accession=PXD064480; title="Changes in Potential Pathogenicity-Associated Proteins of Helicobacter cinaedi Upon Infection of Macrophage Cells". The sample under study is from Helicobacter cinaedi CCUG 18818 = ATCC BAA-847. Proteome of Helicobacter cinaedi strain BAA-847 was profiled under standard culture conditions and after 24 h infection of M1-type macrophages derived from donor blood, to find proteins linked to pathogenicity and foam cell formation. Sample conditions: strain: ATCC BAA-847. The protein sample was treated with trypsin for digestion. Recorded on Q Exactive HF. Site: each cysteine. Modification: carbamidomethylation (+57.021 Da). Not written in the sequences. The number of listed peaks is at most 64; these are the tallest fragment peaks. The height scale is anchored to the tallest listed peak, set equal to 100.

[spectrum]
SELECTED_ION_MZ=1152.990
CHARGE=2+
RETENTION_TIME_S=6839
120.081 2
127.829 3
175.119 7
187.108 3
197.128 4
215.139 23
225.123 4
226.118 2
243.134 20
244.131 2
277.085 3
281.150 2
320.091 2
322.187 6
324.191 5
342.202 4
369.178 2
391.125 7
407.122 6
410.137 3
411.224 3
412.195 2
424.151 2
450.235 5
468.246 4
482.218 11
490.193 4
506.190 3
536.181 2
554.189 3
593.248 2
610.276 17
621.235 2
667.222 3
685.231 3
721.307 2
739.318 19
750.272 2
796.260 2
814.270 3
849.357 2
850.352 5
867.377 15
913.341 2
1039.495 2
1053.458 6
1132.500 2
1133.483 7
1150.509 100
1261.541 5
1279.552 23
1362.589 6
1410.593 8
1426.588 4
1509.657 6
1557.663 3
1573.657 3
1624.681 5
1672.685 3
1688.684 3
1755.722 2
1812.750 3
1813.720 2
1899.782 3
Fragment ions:
- y1+ +R, 175.119
- y2+ +F, 322.187
- y3+ +C, 482.218
- y4+ +Q, 610.276
- y5+ +E, 739.318
- y6+ +Q, 867.377
- y7+ +W, 1053.458
- y8+ +P, 1150.509
- y9+ +E, 1279.552
- y10+ +M, 1410.593
- y11+ +F, 1557.663
- y12+ +D, 1672.685
- b2+ +EI, 243.134
- b3+ +V, 342.202
- y4-NH3+, 593.248
- y5-H2O+, 721.307
- y6-NH3+, 850.352
- y8-H2O+, 1132.500
- y8-NH3+, 1133.483
- y9-H2O+, 1261.541
- y13-CH4SO+, 1755.722
- y14-CH4SO+, 1812.750
- y15-CH4SO+, 1899.782
- b2-H2O+, 225.123
- b3-H2O+, 324.191
- b4-H2O+, 411.224
- b5-H2O+, 468.246
- a2+, 215.139
- int. VS, 187.108
- int. GM[Oxidation]D, 320.091
- int. SGM[Oxidation]D, 407.122
- int. M[Oxidation]DF, 410.137
- int. PWQ, 412.195
- F immonium, 120.081
Putative IDs: {"EIVSGM[Oxidation]DFMEPWQEQCFR": "70%", "EIVSGMDFM[Oxidation]EPWQEQCFR": "30%"}
From protein: Thioredoxin reductase (trxB_1, A0AAI8MK11) | Residues: 54-71 | Protein's organism: Helicobacter cinaedi